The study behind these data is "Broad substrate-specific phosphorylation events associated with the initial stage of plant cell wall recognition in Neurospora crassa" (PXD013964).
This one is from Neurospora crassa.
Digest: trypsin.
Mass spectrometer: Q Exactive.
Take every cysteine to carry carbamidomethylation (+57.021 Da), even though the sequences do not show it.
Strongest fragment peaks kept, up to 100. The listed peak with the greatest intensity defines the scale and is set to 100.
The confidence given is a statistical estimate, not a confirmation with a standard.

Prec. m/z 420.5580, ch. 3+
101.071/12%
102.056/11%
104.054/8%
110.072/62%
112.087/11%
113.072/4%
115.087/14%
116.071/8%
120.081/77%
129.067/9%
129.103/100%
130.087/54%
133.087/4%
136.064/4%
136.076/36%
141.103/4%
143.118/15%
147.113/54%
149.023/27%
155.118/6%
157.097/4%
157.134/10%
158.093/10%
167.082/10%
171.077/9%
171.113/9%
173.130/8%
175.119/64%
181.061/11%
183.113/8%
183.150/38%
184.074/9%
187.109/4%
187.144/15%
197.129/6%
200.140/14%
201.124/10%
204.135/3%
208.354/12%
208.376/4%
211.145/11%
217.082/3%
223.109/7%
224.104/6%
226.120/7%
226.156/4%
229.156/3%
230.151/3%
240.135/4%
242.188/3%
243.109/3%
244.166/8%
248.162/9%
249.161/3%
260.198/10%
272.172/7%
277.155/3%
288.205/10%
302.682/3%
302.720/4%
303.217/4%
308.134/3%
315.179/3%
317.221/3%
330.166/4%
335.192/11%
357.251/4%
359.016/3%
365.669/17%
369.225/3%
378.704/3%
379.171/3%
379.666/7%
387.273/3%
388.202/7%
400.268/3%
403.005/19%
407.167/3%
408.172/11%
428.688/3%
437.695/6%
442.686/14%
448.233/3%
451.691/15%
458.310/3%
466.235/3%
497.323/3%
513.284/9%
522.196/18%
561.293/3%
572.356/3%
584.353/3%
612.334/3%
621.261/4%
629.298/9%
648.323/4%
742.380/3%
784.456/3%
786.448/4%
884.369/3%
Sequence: ASRPTVSGEDLK, strong
Elemental formula: C52H90N16O20
Monoisotopic mass: 1258.6517 Da
Precursor error: +0.3 ppm
Share of listed intensity explained: 24%
Bonds covered: 7 of 11
Source protein: vesicle-fusing ATPase (NCU06942, Q7S0H4)
Residues: 416-427
Assigned peaks: {"immonium E": 102.06, "immonium R-NH3": 112.09, "y1-H2O": 129.10, "y1-NH3": 130.09, "y1": 147.11, "b3^2": 158.09, "y2-H2O": 242.19, "y2": 260.20, "b3": 315.18, "b8^2": 378.70, "b5": 513.28, "y5": 561.29, "y6": 648.32}